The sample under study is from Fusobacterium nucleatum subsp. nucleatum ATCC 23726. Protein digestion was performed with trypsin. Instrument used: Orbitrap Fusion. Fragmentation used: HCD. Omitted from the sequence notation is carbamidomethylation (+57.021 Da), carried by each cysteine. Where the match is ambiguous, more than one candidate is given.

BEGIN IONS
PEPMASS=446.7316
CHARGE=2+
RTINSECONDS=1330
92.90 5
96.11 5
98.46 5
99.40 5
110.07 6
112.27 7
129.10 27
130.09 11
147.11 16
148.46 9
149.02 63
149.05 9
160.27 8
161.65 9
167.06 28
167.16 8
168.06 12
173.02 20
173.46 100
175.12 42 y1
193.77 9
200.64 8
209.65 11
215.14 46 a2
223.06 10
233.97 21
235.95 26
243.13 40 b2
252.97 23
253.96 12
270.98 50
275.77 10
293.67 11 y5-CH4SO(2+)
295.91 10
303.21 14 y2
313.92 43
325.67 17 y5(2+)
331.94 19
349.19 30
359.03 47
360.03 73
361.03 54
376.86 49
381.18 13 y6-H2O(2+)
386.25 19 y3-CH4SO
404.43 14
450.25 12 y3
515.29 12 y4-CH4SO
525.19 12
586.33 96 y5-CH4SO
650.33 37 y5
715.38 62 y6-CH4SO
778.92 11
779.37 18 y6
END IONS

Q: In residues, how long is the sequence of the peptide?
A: It has 7 residues.

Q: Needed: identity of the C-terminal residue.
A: Arginine [R].

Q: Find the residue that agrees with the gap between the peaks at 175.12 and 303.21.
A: Here the gap is 128.09, a match for lysine (K) with its residue mass of 128.09.

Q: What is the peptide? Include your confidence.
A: IEAEM(+15.99)KR
Conf.: 0.99
Alternatives: -

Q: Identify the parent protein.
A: Threonine--tRNA ligase (thrS, Q8RFS6), residues 101 to 107.

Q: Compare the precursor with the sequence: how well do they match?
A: Using the theoretical m/z of 446.7315, one obtains an error of +0.3 ppm.

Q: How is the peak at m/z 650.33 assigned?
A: The ion at m/z 650.33 is y5, corresponding to the last 5 residues (AEMKR), charge 1+.